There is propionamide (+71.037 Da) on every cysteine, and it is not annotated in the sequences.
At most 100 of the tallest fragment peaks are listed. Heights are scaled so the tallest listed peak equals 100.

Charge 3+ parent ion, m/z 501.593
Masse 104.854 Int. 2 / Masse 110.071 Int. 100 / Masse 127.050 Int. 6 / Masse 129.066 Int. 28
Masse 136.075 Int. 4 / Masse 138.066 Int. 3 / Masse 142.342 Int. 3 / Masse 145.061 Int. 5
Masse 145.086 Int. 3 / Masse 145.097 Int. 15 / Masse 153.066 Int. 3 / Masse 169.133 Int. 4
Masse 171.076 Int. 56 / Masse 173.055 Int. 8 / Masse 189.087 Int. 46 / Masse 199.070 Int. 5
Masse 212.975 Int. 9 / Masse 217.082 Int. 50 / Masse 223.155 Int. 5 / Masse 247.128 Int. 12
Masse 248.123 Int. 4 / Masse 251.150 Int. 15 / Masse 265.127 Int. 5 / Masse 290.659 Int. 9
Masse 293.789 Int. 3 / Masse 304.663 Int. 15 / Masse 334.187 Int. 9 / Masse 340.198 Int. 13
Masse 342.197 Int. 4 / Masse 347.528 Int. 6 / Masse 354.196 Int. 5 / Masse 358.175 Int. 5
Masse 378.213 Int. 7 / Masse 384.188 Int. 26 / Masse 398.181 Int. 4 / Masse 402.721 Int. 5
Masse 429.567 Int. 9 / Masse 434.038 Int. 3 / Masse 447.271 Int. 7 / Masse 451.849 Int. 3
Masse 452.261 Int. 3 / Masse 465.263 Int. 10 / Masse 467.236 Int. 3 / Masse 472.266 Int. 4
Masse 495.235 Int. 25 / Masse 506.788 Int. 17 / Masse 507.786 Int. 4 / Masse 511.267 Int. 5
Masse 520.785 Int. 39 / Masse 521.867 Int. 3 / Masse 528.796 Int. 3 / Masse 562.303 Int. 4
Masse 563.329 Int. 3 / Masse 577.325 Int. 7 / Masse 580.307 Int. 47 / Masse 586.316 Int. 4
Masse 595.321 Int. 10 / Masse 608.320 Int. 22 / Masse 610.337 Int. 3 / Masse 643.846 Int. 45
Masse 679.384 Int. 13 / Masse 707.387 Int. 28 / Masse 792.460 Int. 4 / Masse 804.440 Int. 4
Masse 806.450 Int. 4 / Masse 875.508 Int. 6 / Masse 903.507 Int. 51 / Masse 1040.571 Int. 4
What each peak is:
247.128: y2 +LD
384.188: y3 +H
580.307: y5 +PV
290.659: y5^2
792.460: y7 +LV
465.263: y8^2 +H
595.321: y10^2 +PY
643.846: y11^2 +P
429.567: y11^3
217.082: b2 +TD
562.303: y5-H2O
586.316: y10-H2O^2
199.070: b2-H2O
189.087: a2
223.155: int HL-CO
251.150: int HL
334.187: int PVH
358.175: int PPY
398.181: int PYH
447.271: int HLVP
495.235: int PPYH
511.267: int PYHL
608.320: int PPYHL
610.337: int PYHLV
707.387: int PPYHLV
110.071: imm H
136.075: imm Y
Leading candidate: TDPPYHLVPVHLD, 0.99
Mods: none
Elemental formula: C70H103N17O20
Theoretical neutral mass: 1501.7565 Da
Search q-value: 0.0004
Organism: Bos taurus
Precursor neutral mass: 1501.757 Da
Termini: one end was not made by the enzyme
Residues whose order the peaks leave open: T1-D2, P4-Y5, L7-V8, P9-V10, L12-D13

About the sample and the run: The sample was prepared from Bos taurus. Experimental condition: strain: German Holstein; material: kidney cortex and medulla; medium: total mixed ration, 15% crude protein. Protease used: trypsin. Instrument used: Q Exactive HF.